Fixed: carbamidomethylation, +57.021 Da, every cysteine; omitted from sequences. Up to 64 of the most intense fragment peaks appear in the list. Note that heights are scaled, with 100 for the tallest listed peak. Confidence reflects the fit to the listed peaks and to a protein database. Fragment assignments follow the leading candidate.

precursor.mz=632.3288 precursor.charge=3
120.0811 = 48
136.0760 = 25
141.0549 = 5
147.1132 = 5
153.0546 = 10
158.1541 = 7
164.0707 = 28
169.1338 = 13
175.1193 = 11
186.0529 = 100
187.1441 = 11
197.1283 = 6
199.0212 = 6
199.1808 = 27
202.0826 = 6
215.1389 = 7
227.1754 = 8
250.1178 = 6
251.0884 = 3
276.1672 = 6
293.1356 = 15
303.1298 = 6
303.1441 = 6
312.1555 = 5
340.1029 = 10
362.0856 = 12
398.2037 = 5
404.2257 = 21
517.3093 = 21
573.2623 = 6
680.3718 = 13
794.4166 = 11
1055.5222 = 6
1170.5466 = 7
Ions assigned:
- 175.12: y1 +R
- 276.17: y2 +T
- 404.23: y3 +Q
- 517.31: y4 +I
- 680.37: y5 +Y
- 794.42: y6 +N
- 1055.52: y9 +GGF
- 1170.55: y10 +D
- 227.18: b2 +LI
- 199.18: a2
- 169.13: internal-PV-CO
- 197.13: internal-PV
- 202.08: internal-SN
- 303.13: internal-SNT
- 312.16: internal-PVD
- 120.08: Imm-F
- 136.08: Imm-Y
Proposed sequence: LISNTPVDGGFNYIQTR (99%)
PTMs: none
Share of listed intensity explained: 50%
From protein: Prolactin-inducible protein homolog (Pip, O70417)
Position in protein: 72-88
Peptide ends: one end was not made by the enzyme

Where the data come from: The sample material stems from Rattus norvegicus. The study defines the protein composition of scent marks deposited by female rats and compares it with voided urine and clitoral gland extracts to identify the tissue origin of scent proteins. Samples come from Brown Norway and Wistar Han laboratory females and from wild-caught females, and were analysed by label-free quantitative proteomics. Digestion: trypsin.